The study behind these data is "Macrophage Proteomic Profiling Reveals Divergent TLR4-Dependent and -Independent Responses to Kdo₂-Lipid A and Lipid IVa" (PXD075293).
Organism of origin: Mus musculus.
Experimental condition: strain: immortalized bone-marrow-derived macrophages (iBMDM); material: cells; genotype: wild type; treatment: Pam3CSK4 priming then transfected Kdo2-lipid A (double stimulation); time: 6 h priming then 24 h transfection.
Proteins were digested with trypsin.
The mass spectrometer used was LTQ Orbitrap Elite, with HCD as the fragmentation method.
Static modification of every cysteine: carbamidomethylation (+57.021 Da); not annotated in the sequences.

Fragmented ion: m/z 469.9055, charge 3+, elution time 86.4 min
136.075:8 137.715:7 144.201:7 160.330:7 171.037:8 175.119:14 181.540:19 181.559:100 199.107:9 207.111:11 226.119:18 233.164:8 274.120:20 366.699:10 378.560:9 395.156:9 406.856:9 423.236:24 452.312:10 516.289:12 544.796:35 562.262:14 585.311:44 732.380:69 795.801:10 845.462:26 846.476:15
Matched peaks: 175.119 is y1 +R, 585.311 is y5, 732.380 is y6 +F, 845.462 is y7 +L, 423.236 is y7²⁺, 516.289 is y9²⁺ +SV, 544.796 is y10²⁺ +G
Shortlist:
1) DGFGSVLFSSHVR (0.99)
Modified residues: none
Matched intensity: 42%
Bonds covered: 6 of 12
Protein: Unconventional myosin-Ig (Myo1g, Q5SUA5)
Position in protein: 870-882